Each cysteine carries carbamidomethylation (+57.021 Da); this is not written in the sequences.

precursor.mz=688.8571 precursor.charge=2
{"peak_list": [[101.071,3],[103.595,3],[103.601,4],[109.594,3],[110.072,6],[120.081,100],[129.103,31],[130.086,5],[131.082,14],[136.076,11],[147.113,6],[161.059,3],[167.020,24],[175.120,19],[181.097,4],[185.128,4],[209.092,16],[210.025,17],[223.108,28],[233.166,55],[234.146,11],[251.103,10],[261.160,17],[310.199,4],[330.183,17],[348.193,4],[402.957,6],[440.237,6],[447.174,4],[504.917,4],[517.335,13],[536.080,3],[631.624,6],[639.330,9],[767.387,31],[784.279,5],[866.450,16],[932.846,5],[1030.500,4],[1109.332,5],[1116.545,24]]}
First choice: FLSYVQAQHQR (confidence 0.99)
Mods: none | Calculated mass: 1375.6997 Da | Mass error: -0.0 ppm | Share of listed intensity explained: 64% | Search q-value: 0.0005 | Protein match: 2-methoxy-6-polyprenyl-1,4-benzoquinol methylase, mitochondrial (Coq5, Q9CXI0) | Protein positions: 124-134 | Precursor neutral mass: 1375.700 Da
Annotation: y1 = 175.12, y3 = 440.24, y5 = 639.33, y6 = 767.39, y7 = 866.45, y9 = 1116.55, b2 = 261.16, b3 = 348.19, b3-H2O = 330.18, a2 = 233.17, int SY-CO = 223.11, int SY = 251.10, Imm-Q = 101.07, Imm-H = 110.07, Imm-F = 120.08, Imm-Y = 136.08

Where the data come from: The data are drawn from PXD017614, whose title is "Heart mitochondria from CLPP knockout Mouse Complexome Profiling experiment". Species: Mus musculus. Sample details: material: heart mitochondria; extract: digitonin, BN-PAGE gel slices. Digestion protease: trypsin. These spectra were measured on Q Exactive. Processing: isotope clusters collapsed and converted to charge 1; other peaks left as measured.